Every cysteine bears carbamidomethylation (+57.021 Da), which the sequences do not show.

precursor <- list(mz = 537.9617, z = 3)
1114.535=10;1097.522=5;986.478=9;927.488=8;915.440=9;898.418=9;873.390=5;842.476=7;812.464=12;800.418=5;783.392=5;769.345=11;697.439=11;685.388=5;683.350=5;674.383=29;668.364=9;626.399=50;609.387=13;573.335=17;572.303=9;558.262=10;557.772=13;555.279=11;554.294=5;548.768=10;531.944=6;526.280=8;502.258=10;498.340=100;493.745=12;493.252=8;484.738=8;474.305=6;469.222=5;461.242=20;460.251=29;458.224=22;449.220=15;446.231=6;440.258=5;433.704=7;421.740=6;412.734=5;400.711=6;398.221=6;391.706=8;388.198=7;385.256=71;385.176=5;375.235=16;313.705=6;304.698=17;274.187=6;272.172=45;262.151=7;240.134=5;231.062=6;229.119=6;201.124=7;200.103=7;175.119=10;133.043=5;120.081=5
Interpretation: QKTVDIDDAQILPR
P(correct): 0.99
Modifications: none
Calculated mass: 1610.8628 Da
Bonds covered: 9 of 13
Precursor neutral mass: 1610.863 Da
Ions assigned: b2-H2O²⁺ (120.081), y1 (175.119), int AQ (200.103), int TV (201.124), int DI (229.119), int DD (231.062), b2-NH3 (240.134), y2 (272.172), y5²⁺ (313.705), y3 (385.256), b7-H2O²⁺ (391.706), y7-NH3²⁺ (398.221), b7²⁺ (400.711), b8-H2O²⁺ (449.220), b8²⁺ (458.224), b9-H2O²⁺ (484.738), b9²⁺ (493.745), y4 (498.340), b10-H2O²⁺ (548.768), b5-H2O (554.294), b5-NH3 (555.279), b10²⁺ (557.772), b5 (572.303), y5 (626.399), b6-NH3 (668.364), b6 (685.388), y6 (697.439), b7-NH3 (783.392), b7 (800.418), y7 (812.464), b8-NH3 (898.418), b8 (915.440), y8 (927.488), b9 (986.478), b10 (1114.535)
Likely also present: NPHFICPATIGEVR/3 at m/z 537.61, with y2 (274.187), y4 (460.251), y5 (573.335), y6 (674.383), b6 (769.345), y8 (842.476)

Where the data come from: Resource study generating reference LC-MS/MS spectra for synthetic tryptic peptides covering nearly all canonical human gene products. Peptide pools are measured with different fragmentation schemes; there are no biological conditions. Sample conditions: run type: standard. Frag. method: HCD. Sample: chemically synthesised peptides.